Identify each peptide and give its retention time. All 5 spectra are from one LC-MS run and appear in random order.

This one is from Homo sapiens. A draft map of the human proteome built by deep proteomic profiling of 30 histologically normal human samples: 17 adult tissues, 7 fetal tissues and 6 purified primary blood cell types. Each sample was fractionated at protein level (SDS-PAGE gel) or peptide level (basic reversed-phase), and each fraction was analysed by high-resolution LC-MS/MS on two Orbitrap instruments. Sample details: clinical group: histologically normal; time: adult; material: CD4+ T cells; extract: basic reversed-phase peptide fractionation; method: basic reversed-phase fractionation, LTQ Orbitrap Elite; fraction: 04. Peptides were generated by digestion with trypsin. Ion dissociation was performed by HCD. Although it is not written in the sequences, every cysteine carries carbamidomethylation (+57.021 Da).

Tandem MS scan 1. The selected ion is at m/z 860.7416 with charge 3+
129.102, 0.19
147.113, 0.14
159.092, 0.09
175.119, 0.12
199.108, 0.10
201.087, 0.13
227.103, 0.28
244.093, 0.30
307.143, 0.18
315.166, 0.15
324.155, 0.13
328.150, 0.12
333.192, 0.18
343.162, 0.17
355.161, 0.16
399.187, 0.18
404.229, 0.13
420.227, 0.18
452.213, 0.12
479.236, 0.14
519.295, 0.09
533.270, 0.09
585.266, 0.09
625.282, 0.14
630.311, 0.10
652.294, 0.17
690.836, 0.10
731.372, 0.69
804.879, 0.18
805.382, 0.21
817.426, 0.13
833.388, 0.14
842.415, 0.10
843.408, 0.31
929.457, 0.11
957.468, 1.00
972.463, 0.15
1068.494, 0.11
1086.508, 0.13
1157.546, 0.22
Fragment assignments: y1-H2O+ at 129.102 | y1+ at 147.113 | immonium W at 159.092 | internal PT at 199.108 | internal AE at 201.087 | internal EP at 227.103 | b2+ at 244.093 | a3+ at 315.166 | internal EPP at 324.155 | internal EPT at 328.150 | y2+ at 333.192 | b3+ at 343.162 | internal PEQ at 355.161 | internal PTEA at 399.187 | y3+ at 404.229 | internal PPEQ at 452.213 | y8++ at 479.236 | y4+ at 533.270 | internal PTEAW at 585.266 | internal PEPTEA at 625.282 | internal PPEQAE at 652.294 | y6+ at 731.372 | y14++ at 804.879 | y14++ isotope at 805.382 | y8+ at 957.468 | b8+ at 972.463 | y9-H2O+ at 1068.494 | y9+ at 1086.508 | y10+ at 1157.546
Likeliest peptide: [Carbamyl]-AEVKKEDEPPEQAEPEPTEAWK
Conf.: 99%
Retention time: 37.5 min

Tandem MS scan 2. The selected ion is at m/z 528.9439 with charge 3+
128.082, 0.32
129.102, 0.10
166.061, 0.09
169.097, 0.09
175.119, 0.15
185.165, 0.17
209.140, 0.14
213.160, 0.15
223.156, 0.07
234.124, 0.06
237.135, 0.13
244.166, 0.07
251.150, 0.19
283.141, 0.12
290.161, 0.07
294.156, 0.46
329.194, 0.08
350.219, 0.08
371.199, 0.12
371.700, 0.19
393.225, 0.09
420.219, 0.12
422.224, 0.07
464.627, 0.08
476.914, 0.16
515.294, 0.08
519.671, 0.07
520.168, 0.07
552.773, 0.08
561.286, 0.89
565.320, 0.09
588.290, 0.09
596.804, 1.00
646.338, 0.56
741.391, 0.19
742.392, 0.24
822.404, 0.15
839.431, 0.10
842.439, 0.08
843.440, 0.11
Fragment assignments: a1+ at 129.102 | internal AP at 169.097 | y1+ at 175.119 | internal HV-CO at 209.140 | internal HV at 237.135 | internal PAN at 283.141 | b2+ at 294.156 | y3+ at 329.194 | b3+ at 393.225 | y7++ at 420.219 | b8++ at 422.224 | y13+++ at 476.914 | y10-NH3++ at 552.773 | y10++ at 561.286 | y5-NH3+ at 565.320 | y11-NH3++ at 588.290 | y11++ at 596.804 | y12++ at 646.338 | y7-NH3+ at 822.404 | y7+ at 839.431 | b8+ at 843.440
Likeliest peptide: [Carbamyl]-IHVAPANPCPRPGR
Conf.: 99%
Retention time: 27.2 min

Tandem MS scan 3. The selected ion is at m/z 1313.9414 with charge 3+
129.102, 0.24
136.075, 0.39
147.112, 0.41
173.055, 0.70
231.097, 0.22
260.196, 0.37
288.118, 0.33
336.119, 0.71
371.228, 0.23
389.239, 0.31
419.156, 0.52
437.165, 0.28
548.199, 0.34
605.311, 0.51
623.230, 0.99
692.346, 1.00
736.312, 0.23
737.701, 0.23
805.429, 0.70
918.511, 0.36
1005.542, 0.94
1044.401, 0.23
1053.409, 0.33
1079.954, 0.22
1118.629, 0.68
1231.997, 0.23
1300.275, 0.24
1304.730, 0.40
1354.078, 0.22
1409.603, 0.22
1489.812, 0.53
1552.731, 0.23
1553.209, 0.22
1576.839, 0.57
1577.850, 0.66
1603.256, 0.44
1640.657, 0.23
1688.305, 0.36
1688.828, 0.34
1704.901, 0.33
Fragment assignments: y1-H2O+ at 129.102 | immonium Y at 136.075 | y1+ at 147.112 | b1+ at 173.055 | internal TE at 231.097 | y2+ at 260.196 | internal TEG at 288.118 | b2+ at 336.119 | y3-H2O+ at 371.228 | y3+ at 389.239 | b3-H2O+ at 419.156 | b3+ at 437.165 | b4-H2O+ at 548.199 | y5+ at 605.311 | b5+ at 623.230 | y6+ at 692.346 | b6+ at 736.312 | y7+ at 805.429 | y8+ at 918.511 | y9+ at 1005.542 | b19-NH3++ at 1053.409 | y10+ at 1118.629 | y12+ at 1304.730 | b12+ at 1409.603 | y14+ at 1489.812 | y15+ at 1576.839 | y15+ isotope at 1577.850 | y16+ at 1704.901
Likeliest peptide: [Carbamyl]-EYTEGLTEAKEDDDGDHSSLQSGQSVISLLSSEELK
Conf.: 99%
Retention time: 66.8 min

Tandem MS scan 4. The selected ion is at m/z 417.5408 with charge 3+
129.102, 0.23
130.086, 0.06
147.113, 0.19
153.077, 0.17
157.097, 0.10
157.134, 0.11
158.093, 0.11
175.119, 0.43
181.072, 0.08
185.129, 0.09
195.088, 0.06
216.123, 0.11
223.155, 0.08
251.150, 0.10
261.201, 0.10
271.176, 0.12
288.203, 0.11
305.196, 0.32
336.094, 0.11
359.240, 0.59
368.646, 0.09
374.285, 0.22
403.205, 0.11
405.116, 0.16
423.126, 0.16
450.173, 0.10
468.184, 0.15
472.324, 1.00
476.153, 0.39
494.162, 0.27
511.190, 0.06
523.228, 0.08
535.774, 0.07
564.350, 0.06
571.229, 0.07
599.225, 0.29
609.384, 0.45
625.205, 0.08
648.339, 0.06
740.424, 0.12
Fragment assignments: a1+ at 153.077 | internal LA-CO at 157.134 | y1-NH3+ at 158.093 | y1+ at 175.119 | b1+ at 181.072 | internal LA at 185.129 | internal HL-CO at 223.155 | internal HL at 251.150 | y2-NH3+ at 271.176 | y2+ at 288.203 | y5++ at 305.196 | y3+ at 359.240 | y4+ at 472.324 | b5+ at 511.190 | y10++ at 535.774 | y5+ at 609.384 | y6+ at 740.424
Likeliest peptide: [Carbamyl]-HGDSAMHLALR
Conf.: 99%
Retention time: 32.4 min

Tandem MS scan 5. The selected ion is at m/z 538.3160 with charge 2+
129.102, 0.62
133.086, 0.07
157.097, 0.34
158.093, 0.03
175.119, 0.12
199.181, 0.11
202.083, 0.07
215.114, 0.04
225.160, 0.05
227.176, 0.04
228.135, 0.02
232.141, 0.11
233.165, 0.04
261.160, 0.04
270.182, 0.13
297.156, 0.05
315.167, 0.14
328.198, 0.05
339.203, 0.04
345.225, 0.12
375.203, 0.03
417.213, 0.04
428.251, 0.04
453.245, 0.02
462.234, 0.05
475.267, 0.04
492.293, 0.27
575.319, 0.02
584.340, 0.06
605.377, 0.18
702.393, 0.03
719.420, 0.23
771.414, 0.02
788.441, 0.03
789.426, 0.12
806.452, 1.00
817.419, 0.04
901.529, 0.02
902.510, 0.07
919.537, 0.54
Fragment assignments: a1+ at 129.102 | b1+ at 157.097 | y1-NH3+ at 158.093 | y1+ at 175.119 | internal SN at 202.083 | y2-NH3+ at 215.114 | internal NL at 228.135 | y2+ at 232.141 | internal LF-CO at 233.165 | internal LF at 261.160 | b2+ at 270.182 | internal ISN-H2O at 297.156 | internal ISN at 315.167 | y3-NH3+ at 328.198 | b3-H2O+ at 339.203 | y3+ at 345.225 | internal NLF at 375.203 | internal ISNL at 428.251 | b4-H2O+ at 453.245 | internal SNLF at 462.234 | y4-NH3+ at 475.267 | y4+ at 492.293 | b5+ at 584.340 | y5+ at 605.377 | y6-NH3+ at 702.393 | y6+ at 719.420 | y7-H2O+ at 788.441 | y7-NH3+ at 789.426 | y7+ at 806.452 | y8-NH3+ at 902.510 | y8+ at 919.537
Likeliest peptide: [Carbamyl]-IISNLFLGR
Conf.: 99%
Retention time: 80.2 min